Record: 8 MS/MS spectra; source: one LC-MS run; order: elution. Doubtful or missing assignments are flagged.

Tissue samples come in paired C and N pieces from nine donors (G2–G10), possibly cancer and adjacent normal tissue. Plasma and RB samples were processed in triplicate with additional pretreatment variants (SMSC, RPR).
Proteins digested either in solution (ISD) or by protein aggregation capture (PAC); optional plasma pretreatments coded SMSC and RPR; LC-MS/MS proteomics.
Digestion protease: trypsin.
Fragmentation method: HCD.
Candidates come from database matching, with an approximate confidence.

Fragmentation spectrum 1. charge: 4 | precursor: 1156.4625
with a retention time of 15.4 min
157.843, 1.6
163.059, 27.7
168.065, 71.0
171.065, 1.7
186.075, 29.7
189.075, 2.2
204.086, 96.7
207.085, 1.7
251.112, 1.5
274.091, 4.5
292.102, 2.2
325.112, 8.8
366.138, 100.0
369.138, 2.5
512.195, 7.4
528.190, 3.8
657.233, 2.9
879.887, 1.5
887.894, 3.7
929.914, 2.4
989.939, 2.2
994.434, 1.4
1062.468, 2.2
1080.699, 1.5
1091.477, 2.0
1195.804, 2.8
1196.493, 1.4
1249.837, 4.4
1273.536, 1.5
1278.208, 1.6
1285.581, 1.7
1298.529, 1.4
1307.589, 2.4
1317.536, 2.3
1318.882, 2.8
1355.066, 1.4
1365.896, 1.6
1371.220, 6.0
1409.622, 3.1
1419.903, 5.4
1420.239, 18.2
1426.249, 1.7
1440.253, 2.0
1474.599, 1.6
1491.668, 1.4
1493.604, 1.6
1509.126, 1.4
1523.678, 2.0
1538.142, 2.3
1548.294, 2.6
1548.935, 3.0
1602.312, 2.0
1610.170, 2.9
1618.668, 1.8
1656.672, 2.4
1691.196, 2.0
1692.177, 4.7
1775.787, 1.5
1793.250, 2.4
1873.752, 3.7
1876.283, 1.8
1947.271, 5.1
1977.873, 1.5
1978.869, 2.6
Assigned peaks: none
Best hit: no reliable match

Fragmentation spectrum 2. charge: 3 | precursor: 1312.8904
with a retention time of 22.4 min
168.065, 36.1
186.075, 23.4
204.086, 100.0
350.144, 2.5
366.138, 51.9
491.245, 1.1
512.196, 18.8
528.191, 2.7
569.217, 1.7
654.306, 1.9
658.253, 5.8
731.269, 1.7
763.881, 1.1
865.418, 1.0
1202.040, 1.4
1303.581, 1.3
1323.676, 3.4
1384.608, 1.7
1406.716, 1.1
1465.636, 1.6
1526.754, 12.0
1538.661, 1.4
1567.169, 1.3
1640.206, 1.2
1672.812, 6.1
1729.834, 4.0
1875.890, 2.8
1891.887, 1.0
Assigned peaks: HexNAc-2H2O oxonium = 168.065, HexNAc-H2O oxonium = 186.075, HexNAc oxonium = 204.086, HexHexNAc oxonium = 366.138, y4 = 491.245, HexHexNAcFuc oxonium = 512.196, Hex2HexNAc oxonium = 528.191, y5 = 654.306, Y1²⁺ = 763.881, Y2²⁺ = 865.418, Y0 = 1323.676, Y1 = 1526.754, Y1+Fuc = 1672.812, Y2 = 1729.834, Y2+Fuc = 1875.890, Y3 = 1891.887
Best hit: IVNETLYENTK carrying about 2612 Da of N-glycan of unsettled composition, taking the precursor as the M+1 isotope peak
Match confidence: 90%

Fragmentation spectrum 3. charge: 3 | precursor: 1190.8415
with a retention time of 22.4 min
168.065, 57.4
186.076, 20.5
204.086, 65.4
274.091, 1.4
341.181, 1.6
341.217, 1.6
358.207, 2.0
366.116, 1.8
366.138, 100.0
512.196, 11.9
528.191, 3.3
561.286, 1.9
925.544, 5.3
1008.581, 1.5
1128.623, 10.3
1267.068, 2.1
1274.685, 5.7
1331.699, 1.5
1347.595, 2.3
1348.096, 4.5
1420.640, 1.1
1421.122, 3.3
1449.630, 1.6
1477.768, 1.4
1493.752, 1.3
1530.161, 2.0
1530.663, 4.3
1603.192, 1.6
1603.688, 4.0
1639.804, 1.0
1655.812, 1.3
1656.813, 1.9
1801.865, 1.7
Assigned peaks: HexNAc-2H2O oxonium = 168.065, HexNAc-H2O oxonium = 186.076, HexNAc oxonium = 204.086, y3-NH3 = 341.181, b3 = 341.217, y3 = 358.207, HexHexNAc oxonium = 366.138, HexHexNAcFuc oxonium = 512.196, Hex2HexNAc oxonium = 528.191, Y0 = 925.544, Y1 = 1128.623, Y1+Fuc = 1274.685, Y2 = 1331.699, Y2+Fuc = 1477.768, Y3 = 1493.752, Y4 = 1655.812, Y4 iso1 = 1656.813
Best hit: LLNINPNK, glycosylated (about 2645 Da of glycan, composition uncertain)
Match confidence: 90%

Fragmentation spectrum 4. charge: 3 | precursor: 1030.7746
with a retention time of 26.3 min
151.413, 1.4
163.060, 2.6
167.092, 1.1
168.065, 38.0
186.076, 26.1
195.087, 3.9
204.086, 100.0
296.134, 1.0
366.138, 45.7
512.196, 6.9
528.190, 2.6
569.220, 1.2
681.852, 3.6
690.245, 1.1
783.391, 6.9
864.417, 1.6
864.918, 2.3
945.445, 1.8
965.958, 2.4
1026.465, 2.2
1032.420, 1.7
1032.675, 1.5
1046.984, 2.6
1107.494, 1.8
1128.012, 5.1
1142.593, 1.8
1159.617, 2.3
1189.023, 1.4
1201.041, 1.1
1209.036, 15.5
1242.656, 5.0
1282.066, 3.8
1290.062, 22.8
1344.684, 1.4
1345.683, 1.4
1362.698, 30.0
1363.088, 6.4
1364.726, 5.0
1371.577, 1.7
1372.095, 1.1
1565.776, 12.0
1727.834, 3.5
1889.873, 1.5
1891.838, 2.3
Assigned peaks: a2 = 167.092, HexNAc-2H2O oxonium = 168.065, HexNAc-H2O oxonium = 186.076, b2 = 195.087, HexNAc oxonium = 204.086, b3 = 296.134, HexHexNAc oxonium = 366.138, HexHexNAcFuc oxonium = 512.196, Hex2HexNAc oxonium = 528.190, Y1²⁺ = 681.852, Y2²⁺ = 783.391, Y3²⁺ = 864.417, Y3²⁺ iso1 = 864.918, Y4²⁺ = 945.445, Y5²⁺ = 1026.465, Y0 = 1159.617, Y1 = 1362.698, Y2 = 1565.776, Y3 = 1727.834, Y4 = 1889.873
Best hit: GHTLTLN(+1930.69)FTR
Match confidence: 90%
Formula: C125H204N20O69 | Calculated mass: 3089.3069 Da | Intensity explained: 76% | Bond coverage: 2 of 9

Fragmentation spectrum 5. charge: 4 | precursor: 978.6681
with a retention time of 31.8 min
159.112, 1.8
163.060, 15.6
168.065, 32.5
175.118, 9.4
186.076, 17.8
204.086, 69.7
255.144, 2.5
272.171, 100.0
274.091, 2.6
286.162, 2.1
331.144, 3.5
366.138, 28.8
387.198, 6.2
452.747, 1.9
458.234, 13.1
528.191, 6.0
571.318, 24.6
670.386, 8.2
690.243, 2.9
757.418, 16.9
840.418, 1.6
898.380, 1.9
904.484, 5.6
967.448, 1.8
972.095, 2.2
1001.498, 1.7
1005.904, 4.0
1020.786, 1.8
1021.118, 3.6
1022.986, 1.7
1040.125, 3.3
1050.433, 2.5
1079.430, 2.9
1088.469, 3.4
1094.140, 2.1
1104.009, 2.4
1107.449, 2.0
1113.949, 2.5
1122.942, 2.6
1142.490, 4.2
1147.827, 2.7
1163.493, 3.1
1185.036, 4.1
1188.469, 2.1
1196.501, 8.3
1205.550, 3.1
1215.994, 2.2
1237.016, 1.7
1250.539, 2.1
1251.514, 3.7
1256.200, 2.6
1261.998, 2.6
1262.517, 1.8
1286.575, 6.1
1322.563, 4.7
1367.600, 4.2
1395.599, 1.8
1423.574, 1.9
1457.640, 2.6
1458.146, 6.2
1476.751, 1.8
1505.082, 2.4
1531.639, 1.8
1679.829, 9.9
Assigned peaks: HexNAc-2H2O oxonium = 168.065, y1 = 175.118, HexNAc-H2O oxonium = 186.076, HexNAc oxonium = 204.086, y2-NH3 = 255.144, y2 = 272.171, y5²⁺ = 286.162, HexHexNAc oxonium = 366.138, y3 = 387.198, y8²⁺ = 452.747, y4 = 458.234, Hex2HexNAc oxonium = 528.191, y5 = 571.318, y6 = 670.386, y7 = 757.418, y8 = 904.484, Y1³⁺ = 972.095, Y1+Fuc³⁺ = 1020.786, Y1+Fuc³⁺ iso1 = 1021.118, Y2+Fuc³⁺ = 1088.469, Y4³⁺ = 1147.827, Y1²⁺ = 1457.640, Y1²⁺ iso1 = 1458.146
Best hit: HNN(+1200.43)DTQHIWESDSNEFSVIADPR
Match confidence: 90%
Formula: C161H243N37O76 | Calculated mass: 3910.6287 Da | Intensity explained: 73% | Bond coverage: 8 of 22

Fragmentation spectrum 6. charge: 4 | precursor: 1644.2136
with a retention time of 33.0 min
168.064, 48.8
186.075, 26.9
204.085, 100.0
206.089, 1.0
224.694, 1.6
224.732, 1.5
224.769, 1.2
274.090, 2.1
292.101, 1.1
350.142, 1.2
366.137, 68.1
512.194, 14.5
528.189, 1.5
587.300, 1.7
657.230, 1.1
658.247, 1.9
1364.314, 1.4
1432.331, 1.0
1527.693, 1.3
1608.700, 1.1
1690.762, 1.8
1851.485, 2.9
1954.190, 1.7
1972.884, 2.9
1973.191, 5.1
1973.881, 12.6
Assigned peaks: none
Best hit: no peptide assigned

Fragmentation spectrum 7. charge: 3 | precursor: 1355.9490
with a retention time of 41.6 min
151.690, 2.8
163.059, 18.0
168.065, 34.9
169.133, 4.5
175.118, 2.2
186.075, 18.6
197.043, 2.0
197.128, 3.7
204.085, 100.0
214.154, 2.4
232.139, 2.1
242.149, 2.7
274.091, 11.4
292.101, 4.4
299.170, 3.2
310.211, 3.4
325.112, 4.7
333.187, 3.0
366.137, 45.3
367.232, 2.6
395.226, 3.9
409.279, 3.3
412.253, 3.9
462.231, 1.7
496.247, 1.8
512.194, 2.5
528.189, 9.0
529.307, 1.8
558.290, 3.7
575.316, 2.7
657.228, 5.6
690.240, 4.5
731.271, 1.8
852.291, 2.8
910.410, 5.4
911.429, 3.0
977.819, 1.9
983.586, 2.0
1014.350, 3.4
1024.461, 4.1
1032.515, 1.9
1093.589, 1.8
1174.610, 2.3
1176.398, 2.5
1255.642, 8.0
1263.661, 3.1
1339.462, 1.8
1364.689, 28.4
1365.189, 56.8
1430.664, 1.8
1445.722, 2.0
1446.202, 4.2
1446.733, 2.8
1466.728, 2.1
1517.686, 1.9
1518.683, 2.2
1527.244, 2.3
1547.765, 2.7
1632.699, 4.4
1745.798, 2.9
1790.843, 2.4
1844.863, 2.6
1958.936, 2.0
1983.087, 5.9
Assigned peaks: HexNAc-2H2O oxonium = 168.065, int PV-CO = 169.133, y1 = 175.118, HexNAc-H2O oxonium = 186.075, int PV = 197.128, HexNAc oxonium = 204.085, a2 = 214.154, y2 = 232.139, b2 = 242.149, b3 = 299.170, int PVL = 310.211, y3 = 333.187, HexHexNAc oxonium = 366.137, b4-NH3 = 395.226, int PVLV = 409.279, b4 = 412.253, y4 = 496.247, Hex2HexNAc oxonium = 528.189, b5-NH3 = 558.290, b5 = 575.316, Y2³⁺ = 977.819, b9 = 983.586, Y1²⁺ = 1364.689, Y1²⁺ iso1 = 1365.189
Best hit: QIGLYPVLVIDSSGYVNPNYTGR plus an N-glycan near 1541 Da; its composition is open
Match confidence: 90%

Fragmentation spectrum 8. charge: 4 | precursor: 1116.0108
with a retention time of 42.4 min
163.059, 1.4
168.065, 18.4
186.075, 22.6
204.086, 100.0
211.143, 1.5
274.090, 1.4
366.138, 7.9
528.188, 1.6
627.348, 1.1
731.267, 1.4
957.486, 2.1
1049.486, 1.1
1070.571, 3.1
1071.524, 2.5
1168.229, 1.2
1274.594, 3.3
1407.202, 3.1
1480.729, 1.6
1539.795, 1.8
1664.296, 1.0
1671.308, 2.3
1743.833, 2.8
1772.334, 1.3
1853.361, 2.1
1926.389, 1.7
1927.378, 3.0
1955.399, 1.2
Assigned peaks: none
Best hit: not identified